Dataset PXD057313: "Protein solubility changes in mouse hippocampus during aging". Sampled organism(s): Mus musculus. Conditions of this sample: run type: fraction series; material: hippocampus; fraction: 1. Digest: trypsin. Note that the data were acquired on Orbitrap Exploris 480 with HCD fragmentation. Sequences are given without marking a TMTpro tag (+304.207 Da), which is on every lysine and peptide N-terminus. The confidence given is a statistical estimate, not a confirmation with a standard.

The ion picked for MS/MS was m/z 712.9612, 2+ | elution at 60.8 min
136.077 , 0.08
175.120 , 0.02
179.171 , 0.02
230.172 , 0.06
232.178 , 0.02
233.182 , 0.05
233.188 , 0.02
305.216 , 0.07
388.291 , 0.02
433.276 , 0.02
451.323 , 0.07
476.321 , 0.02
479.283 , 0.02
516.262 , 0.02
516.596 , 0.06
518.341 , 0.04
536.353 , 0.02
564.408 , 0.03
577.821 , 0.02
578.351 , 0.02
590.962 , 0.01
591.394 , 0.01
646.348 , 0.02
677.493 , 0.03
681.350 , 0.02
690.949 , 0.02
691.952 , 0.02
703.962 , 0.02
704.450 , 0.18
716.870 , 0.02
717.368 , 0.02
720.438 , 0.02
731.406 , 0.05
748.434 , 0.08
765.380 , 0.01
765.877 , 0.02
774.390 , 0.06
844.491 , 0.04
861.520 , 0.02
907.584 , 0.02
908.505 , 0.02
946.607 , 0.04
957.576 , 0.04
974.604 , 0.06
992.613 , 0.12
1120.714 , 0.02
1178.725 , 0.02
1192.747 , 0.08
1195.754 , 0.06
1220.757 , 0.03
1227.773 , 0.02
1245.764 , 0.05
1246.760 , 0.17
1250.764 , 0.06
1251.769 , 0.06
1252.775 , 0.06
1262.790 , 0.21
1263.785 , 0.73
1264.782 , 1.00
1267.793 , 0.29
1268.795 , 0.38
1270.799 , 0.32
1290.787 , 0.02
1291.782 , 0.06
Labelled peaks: 704.450 prec-NH3 2+; 748.434 b4; 451.323 y1; 305.216 whole tag; 974.604 b6; 731.406 b4-NH3; 946.607 a6; 844.491 b5-NH3; 518.341 b2; 957.576 b6-NH3; 564.408 y2; 677.493 y3; 861.520 b5; 720.438 a4; 907.584 y5; 703.962 prec-H2O 2+; 591.394 a3
ID: GRTELLK (confidence 60%) / GRTEILK (confidence 30%)
Mass alone cannot separate the I and L versions.
Measured neutral mass: 1423.908 Da